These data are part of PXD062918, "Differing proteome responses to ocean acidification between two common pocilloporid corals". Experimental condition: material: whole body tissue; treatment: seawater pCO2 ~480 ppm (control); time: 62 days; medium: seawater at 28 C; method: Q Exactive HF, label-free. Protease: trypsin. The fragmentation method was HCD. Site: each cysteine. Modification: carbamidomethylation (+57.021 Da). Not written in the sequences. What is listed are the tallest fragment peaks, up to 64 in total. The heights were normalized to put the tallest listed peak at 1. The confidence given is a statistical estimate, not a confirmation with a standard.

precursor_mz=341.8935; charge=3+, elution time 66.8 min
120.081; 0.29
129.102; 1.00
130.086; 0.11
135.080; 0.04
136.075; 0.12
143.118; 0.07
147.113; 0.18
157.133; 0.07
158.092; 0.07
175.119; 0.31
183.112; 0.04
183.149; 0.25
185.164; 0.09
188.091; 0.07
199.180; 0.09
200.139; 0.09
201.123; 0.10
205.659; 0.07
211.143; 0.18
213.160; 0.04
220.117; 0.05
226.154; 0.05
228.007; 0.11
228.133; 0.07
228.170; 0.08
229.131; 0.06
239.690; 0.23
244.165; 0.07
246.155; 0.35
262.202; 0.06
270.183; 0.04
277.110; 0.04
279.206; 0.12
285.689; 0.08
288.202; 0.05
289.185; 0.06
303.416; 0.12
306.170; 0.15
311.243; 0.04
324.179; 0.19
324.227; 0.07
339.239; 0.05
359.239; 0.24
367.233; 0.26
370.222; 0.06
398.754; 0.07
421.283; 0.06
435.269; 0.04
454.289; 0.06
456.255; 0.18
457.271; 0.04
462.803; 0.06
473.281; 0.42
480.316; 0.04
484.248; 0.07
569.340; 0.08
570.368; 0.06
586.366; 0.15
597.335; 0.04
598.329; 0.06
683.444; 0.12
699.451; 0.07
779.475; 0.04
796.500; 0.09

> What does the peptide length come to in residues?
9 amino acid residues.

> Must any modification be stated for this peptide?
No modifications to list.

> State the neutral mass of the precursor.
The expression (m/z − 1.00728) × 3 evaluates to 1022.659 Da.

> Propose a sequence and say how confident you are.
VKPLLNIAR (0.99)

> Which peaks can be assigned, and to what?
158.092 (y1-17), 175.119 (y1), 211.143 (b2-17), 228.170 (b2), 229.131 (y2-17), 246.155 (y2), 324.227 (internal PLL), 339.239 (internal KPL), 359.239 (y3), 398.754 (y7^2), 421.283 (b4-17), 454.289 (y8-17^2), 456.255 (y4-17), 462.803 (y8^2), 473.281 (y4), 569.340 (y5-17), 586.366 (y5), 699.451 (y6), 779.475 (y7-17), 796.500 (y7)